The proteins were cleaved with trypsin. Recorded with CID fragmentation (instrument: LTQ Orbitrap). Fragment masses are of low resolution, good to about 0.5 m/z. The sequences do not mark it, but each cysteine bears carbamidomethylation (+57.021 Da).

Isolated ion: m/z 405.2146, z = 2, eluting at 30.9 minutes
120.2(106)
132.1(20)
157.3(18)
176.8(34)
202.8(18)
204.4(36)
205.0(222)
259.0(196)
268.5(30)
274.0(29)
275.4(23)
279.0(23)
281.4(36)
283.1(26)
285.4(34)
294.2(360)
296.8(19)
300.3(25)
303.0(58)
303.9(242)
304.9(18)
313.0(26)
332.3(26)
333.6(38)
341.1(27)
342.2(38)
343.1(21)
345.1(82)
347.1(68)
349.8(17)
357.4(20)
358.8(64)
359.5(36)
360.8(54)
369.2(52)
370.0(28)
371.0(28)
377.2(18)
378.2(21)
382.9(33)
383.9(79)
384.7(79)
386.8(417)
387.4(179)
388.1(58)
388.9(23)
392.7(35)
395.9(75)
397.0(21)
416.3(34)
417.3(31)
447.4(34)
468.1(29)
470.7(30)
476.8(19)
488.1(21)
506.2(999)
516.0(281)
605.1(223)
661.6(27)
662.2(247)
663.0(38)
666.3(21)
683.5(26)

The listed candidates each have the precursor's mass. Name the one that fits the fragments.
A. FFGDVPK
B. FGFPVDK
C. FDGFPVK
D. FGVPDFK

D, peptide FGVPDFK.

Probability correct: 98%
Marked peaks: a2 at 176.8, b2 at 205.0, y2 at 294.2, b3 at 303.9, y4 at 506.2, b5 at 516.0, y5 at 605.1, y6 at 662.2